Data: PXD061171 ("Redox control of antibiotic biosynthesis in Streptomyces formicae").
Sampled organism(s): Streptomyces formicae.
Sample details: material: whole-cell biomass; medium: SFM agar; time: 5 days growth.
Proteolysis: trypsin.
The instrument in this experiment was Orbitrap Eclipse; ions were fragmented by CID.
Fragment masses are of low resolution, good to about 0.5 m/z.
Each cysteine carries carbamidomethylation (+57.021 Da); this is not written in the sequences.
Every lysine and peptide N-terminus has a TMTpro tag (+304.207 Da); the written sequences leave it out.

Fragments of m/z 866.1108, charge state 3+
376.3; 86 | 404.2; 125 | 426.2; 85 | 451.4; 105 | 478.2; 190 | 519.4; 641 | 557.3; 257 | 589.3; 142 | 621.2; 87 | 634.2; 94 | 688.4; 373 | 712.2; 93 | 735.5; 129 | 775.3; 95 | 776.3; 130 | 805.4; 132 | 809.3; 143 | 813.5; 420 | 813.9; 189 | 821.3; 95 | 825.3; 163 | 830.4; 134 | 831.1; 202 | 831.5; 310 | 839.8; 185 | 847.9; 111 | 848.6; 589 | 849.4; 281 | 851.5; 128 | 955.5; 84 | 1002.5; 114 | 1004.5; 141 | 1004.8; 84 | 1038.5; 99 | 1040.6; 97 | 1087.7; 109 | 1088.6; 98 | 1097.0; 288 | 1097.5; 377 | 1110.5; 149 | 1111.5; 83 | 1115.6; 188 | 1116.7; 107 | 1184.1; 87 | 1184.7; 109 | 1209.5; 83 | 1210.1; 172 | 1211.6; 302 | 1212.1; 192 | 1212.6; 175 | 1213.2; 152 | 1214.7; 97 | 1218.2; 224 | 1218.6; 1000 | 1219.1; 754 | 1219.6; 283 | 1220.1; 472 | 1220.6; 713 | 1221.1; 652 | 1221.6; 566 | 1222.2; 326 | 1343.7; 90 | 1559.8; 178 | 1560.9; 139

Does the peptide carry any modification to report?
No, there is none to report.

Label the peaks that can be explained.
mz,ion
478.2,y(3)
519.4,y(8)(2+)
1004.5,y(17)(2+)
1097.0,y(19)(2+)
404.2,b(1)
589.3,b(3)
688.4,b(4)
848.6,b(5)
1115.6,b(8)
1214.7,b(9)
1343.7,b(10)
1559.8,b(12)
1211.6,b(19)(2+)
776.3,y(6)-17
830.4,b(5)-18
831.5,b(5)-17
376.3,a(1)
1002.5,b(7) or b(16)(2+)
849.4,b(5) 13C
1116.7,b(8) 13C
1560.9,b(12) 13C

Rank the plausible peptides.
1. VNAVCPGIVETDMIAEDFRR, 99%

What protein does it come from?
3-oxoacyl-[acyl-carrier protein] reductase (KY5_0707, A0A291Q2K7), residues 181 to 200.